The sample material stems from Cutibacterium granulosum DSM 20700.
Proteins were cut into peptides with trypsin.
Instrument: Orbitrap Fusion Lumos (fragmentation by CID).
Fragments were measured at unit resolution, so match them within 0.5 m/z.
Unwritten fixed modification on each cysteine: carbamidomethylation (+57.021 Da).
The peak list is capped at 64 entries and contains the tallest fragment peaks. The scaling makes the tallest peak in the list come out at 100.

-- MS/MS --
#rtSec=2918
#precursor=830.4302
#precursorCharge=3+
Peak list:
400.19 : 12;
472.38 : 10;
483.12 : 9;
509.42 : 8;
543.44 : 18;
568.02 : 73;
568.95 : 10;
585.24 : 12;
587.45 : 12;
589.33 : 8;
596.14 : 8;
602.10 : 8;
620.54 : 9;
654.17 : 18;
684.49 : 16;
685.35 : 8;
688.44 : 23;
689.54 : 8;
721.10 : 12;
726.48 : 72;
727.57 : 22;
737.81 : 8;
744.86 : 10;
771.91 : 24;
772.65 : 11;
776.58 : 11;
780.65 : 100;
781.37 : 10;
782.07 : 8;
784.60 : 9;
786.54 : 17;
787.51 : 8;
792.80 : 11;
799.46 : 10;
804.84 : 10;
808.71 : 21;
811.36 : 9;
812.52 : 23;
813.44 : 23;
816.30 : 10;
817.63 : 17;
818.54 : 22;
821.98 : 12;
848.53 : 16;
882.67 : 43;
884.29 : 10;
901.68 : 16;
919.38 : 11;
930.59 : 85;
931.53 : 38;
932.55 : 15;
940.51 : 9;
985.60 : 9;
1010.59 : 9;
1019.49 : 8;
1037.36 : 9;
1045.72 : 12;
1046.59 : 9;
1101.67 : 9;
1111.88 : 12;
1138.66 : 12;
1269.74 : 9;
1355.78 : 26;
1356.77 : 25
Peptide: IREVLDRHDFYDIETPTLTR (fairly high, 90%)
Formula: C110H173N31O35; Calculated monoisotopic mass: 2488.2710 Da; Precursor error: -0.9 ppm; Share of listed intensity explained: 52%; Backbone bonds with an ion: 8 of 19; Residues whose order the peaks leave open: I1-D6, R7-H8, F10-Y11, P16-R20
Peak labels:
472.38	y4-18
568.02	b9(2+)
587.45	y5
688.44	y6
689.54	y6 isotope
726.48	b6
727.57	b6 isotope
780.65	b12(2+)
817.63	y7
882.67	y14(2+) or b7
901.68	b14(2+)
930.59	y8
931.53	y8 isotope
1019.49	b8
1045.72	y9
1046.59	y9 isotope
1355.78	y11
1356.77	y11 isotope